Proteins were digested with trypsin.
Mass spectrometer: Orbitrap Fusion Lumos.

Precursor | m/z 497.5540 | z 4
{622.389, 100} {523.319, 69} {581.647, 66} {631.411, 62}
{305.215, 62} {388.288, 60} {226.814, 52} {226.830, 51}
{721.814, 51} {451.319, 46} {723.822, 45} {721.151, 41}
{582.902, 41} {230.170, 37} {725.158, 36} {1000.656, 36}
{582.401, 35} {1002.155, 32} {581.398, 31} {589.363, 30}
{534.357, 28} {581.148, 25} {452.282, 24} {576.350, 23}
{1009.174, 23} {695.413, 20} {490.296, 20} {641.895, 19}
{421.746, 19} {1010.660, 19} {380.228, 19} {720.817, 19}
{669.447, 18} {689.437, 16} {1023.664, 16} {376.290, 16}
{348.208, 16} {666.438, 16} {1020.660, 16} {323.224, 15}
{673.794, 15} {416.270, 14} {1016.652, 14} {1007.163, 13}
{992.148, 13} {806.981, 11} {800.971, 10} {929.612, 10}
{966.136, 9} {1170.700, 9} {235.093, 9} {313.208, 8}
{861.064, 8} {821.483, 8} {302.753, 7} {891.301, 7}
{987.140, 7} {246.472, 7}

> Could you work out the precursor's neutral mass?
1986.187 Da, the result of (m/z minus 1.00728) times 4.

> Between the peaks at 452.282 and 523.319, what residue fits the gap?
The distance between the peaks is 71.037, which fits the residue mass of alanine (A), 71.037.

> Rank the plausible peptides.
[TMTpro]-FAVHTK[TMTpro]PM[Oxidation]K[TMTpro]
Match probability: 98%

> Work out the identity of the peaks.
622.39: b3
523.32: b2
631.41: y3-CH4SO
305.22: intact tag
451.32: y1
534.36: y2-CH4SO
452.28: b1
695.41: y3
421.75: b5-H2O²⁺
380.23: b4²⁺
348.21: y3²⁺

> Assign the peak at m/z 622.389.
Identity of m/z 622.389: b3 - the first 3 residues (FAV), charge 1+.